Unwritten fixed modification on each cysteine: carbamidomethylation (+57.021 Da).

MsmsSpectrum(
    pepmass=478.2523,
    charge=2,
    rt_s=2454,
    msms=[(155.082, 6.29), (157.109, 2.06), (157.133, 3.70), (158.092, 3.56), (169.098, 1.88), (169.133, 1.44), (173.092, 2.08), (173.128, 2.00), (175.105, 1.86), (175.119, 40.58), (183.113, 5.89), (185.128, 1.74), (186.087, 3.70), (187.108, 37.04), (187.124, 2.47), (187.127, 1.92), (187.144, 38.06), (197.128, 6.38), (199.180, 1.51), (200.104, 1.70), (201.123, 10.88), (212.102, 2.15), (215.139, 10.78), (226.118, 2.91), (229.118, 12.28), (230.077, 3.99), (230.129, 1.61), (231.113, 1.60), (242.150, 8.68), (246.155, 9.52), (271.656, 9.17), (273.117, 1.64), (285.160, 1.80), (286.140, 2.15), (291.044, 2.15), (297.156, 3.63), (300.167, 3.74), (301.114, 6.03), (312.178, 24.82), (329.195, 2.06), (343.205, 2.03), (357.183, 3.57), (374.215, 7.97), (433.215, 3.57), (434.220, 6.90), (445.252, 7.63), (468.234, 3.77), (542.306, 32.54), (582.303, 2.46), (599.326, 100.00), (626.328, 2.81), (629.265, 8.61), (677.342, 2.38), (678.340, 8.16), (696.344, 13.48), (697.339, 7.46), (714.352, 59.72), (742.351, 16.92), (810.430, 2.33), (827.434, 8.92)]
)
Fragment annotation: 155.082 GP internal, 157.109 y1-H2O, 157.133 AL-CO internal, 158.092 y1-NH3, 169.098 PA internal, 175.119 y1, 185.128 AL internal, 200.104 AQ internal, 201.123 LD-CO internal, 226.118 GPA internal, 229.118 LD internal, 242.150 b3, 246.155 y2, 271.656 y5(2+), 286.140 LDG internal, 297.156 PAQ internal, 300.167 y6(2+), 374.215 y3, 445.252 y4, 542.306 y5, 582.303 y6-NH3, 599.326 y6, 696.344 y7-H2O, 714.352 y7, 827.434 y8
Hits:
* GALDGPAQAR (0.99)
Molecular formula: C39H66N14O14
Theoretical neutral mass: 954.4883 Da
Precursor error: +1.8 ppm
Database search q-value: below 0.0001
Taxon: Ruegeria pomeroyi
Order not shown by the fragments: G1-A2

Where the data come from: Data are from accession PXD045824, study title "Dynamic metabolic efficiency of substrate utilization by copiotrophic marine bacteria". The study covers Alteromonas macleodii and Ruegeria pomeroyi DSS-3. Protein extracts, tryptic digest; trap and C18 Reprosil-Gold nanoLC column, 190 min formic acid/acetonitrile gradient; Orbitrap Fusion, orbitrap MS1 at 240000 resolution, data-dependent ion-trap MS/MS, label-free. The sample: strain: DSS-3; material: cells; medium: acetate. The sample was digested using trypsin. Source instrument: Orbitrap Fusion.